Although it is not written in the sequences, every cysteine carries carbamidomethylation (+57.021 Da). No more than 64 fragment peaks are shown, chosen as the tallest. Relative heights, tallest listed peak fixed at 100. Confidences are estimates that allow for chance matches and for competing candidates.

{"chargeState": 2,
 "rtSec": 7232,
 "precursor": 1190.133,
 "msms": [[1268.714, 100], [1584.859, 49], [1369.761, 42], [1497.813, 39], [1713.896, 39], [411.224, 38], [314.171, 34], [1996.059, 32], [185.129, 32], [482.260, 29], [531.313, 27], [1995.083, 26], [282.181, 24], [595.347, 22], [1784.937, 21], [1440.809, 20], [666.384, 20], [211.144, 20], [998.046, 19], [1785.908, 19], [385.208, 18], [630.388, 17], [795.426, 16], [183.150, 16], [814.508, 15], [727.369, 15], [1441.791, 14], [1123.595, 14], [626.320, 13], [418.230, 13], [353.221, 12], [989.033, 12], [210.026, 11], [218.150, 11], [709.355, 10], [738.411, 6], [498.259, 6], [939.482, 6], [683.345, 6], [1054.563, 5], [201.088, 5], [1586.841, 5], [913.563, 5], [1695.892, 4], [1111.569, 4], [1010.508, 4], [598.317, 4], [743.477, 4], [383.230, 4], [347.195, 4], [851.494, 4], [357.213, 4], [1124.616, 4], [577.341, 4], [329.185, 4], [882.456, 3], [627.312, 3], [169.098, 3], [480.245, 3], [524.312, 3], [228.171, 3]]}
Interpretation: ALEAPLAESGATPEEVALVLAEAK
Conf.: confident
Chemical formula: C105H175N25O37
Theoretical neutral mass: 2378.2581 Da
Cleavages seen: 19 of 23
Measured neutral mass: 2378.251 Da
Order not fixed by the main ion series: A1-L2, P13-E15, A23-K24
Matched peaks:
mz,ion
218.150,y2
347.195,y3
418.230,y4
531.313,y5
630.388,y6
743.477,y7
814.508,y8
913.563,y9
1268.714,y12
1369.761,y13
1440.809,y14
1497.813,y15
1584.859,y16
1713.896,y17
1784.937,y18
1995.083,y20
998.046,y20^2
185.129,b2
314.171,b3
385.208,b4
482.260,b5
595.347,b6
666.384,b7
795.426,b8
882.456,b9
939.482,b10
1010.508,b11
1111.569,b12
329.185,y3-18
1695.892,y17-18
989.033,y20-18^2
577.341,b6-18
357.213,a4
169.098,internal-AP
183.150,internal-PL-28
201.088,internal-EA
211.144,internal-PL
282.181,internal-APL
353.221,internal-APLA
411.224,internal-LEAP
498.259,internal-PLAES

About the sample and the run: Digestion of the proteins employed trypsin. Data acquired on Q Exactive.